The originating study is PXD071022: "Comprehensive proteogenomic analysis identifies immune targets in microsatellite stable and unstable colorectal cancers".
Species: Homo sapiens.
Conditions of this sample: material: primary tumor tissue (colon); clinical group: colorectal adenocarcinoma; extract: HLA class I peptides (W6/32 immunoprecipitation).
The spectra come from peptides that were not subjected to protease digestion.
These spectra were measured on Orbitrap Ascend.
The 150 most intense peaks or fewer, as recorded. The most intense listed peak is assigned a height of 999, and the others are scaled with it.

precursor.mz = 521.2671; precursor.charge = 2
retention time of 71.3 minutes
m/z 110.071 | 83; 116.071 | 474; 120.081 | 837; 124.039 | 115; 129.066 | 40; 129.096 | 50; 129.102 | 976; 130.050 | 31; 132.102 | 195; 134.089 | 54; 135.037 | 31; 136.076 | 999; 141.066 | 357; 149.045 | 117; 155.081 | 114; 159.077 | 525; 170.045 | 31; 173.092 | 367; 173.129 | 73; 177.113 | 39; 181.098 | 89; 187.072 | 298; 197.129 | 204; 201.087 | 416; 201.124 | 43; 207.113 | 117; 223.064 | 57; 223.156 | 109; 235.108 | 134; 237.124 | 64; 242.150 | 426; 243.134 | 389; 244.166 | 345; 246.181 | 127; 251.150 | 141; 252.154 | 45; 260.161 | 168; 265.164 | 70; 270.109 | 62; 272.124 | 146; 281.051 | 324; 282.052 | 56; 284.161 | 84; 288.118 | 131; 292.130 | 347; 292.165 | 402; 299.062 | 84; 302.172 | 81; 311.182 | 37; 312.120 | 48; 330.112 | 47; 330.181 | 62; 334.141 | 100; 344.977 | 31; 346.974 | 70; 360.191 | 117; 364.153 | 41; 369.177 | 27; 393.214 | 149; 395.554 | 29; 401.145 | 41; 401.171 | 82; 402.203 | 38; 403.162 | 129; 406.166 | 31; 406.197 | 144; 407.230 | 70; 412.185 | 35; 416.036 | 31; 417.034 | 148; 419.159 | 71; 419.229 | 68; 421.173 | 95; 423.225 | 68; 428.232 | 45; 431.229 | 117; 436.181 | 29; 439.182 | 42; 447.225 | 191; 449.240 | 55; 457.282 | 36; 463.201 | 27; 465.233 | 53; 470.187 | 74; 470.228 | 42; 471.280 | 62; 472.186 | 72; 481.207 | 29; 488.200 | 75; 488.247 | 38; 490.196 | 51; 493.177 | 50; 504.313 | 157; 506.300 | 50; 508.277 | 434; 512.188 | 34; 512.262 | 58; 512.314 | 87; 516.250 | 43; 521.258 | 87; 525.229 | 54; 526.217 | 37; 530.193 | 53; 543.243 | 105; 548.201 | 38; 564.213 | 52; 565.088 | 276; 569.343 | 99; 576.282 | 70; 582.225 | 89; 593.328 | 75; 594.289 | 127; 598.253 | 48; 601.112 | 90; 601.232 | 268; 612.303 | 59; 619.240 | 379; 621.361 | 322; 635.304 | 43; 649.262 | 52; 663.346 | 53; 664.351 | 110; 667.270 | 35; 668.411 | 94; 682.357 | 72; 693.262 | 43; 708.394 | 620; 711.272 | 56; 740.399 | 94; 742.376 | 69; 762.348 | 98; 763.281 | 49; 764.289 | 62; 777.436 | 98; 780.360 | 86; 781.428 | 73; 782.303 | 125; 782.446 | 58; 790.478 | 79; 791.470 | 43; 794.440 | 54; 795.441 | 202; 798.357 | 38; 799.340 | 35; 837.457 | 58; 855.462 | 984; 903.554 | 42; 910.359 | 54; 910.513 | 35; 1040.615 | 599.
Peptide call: GEFSITYKP
Match confidence: almost certain, 99%
Also possible: none
PTMs: none; Calculated mass: 1040.5179 Da; Error: +1.7 ppm; Bonds covered: 7 of 8; Observed mass: 1040.520 Da; Order not fixed by the main ion series: G1-E2
Assigned peaks: 136.076: Y immonium | 855.462: y7 | 120.081: F immonium | 708.394: y6 | 159.077: a2 | 116.071: y1 | 508.277: y4 | 244.166: y2 | 621.361: y5 | 187.072: b2 | 393.214: TYK internal | 403.162: b4-H2O | 334.141: b3 | 421.173: b4 | 780.360: b7-H2O | 284.161: SIT-H2O internal | 302.172: SIT internal | 407.230: y3 | 419.229: y7-H2O++ | 837.457: y7-H2O | 512.262: parent-H2O++ | 449.240: FSIT internal | 465.233: SITY internal | 506.300: ITYK internal | 428.232: y7++ | 635.304: b6 | 516.250: b5-H2O | 364.153: EFS internal | 311.182: y5++